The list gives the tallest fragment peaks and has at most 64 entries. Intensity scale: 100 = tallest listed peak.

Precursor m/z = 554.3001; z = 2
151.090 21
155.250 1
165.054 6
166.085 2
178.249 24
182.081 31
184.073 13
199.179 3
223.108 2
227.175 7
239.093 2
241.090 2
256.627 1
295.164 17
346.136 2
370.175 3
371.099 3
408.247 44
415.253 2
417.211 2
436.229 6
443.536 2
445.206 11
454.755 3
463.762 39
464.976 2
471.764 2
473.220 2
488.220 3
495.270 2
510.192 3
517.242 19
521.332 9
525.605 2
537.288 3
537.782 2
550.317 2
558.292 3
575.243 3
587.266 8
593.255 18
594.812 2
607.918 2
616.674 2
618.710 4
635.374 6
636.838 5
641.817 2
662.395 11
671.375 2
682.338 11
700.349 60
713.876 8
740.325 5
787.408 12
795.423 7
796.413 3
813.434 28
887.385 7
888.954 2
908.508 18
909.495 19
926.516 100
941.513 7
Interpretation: EETLNILIY
Estimated confidence: 50%
Competing matches: EETLNILLY - 50%
Mass alone cannot separate the I and L versions.
Precursor neutral mass: 1106.586 Da
Assigned peaks for the first candidate: 182.08 -> y1, 295.16 -> y2, 408.25 -> y3, 521.33 -> y4, 635.37 -> y5, 473.22 -> b4, 587.27 -> b5, 700.35 -> b6, 813.43 -> b7, 926.52 -> b8, 682.34 -> b6-H2O, 795.42 -> b7-H2O, 796.41 -> b7-NH3, 908.51 -> b8-H2O, 909.50 -> b8-NH3, 199.18 -> internal IL-CO, 227.18 -> internal IL
Likely co-fragmented peptide: TYEAQFFGF/2 at m/z 555.25, with 166.09 -> y1, 223.11 -> y2, 370.18 -> y3, 517.24 -> y4, 593.26 -> b5, 740.33 -> b6, 887.39 -> b7

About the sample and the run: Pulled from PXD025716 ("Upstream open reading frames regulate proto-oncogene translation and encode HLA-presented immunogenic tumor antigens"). Sample: Homo sapiens. Sample details: material: CD34-enriched hematopoietic progenitor cells from mobilized blood; clinical group: benign (no hematological malignancy); extract: HLA class I peptides (W6/32 immunoaffinity); method: nano-LC-MS/MS, Orbitrap Fusion Lumos, CID, positive. Note that the peptides were measured with no protease digestion. Note that fragmentation was by CID.